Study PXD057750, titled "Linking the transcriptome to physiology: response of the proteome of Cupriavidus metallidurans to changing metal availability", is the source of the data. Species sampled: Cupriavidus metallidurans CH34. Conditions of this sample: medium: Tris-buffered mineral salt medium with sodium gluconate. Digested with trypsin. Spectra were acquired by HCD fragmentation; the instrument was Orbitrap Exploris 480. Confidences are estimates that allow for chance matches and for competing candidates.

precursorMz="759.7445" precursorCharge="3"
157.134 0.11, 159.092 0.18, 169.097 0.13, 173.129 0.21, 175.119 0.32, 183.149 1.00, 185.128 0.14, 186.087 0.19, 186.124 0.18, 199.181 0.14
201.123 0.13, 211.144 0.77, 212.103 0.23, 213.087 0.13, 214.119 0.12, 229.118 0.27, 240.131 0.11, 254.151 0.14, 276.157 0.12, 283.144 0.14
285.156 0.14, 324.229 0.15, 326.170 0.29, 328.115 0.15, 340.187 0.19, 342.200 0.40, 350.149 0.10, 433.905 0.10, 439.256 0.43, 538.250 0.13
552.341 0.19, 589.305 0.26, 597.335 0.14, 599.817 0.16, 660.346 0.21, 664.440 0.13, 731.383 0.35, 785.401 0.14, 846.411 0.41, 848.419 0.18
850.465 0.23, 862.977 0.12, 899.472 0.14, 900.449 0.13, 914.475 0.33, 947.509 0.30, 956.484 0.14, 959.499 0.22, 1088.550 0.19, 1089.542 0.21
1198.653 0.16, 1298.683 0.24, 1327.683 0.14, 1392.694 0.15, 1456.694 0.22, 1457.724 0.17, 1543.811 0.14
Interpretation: GVPLLDLIEEGNLGLM(+15.99)HAIEK
Conf.: probable
Other candidates: none
Backbone bonds with an ion: 9 of 20
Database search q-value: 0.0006
From protein: RNA polymerase sigma factor RpoS (rpoS, Q1LLI2)
Organism: Cupriavidus metallidurans
Measured neutral mass: 2276.212 Da
Peak labels: 254.151: b3 | 276.157: y2 | 597.335: y5 | 599.817: y11++ | 785.401: y14++ | 899.472: y16++ | 914.475: y8 | 1327.683: y12 | 1456.694: y13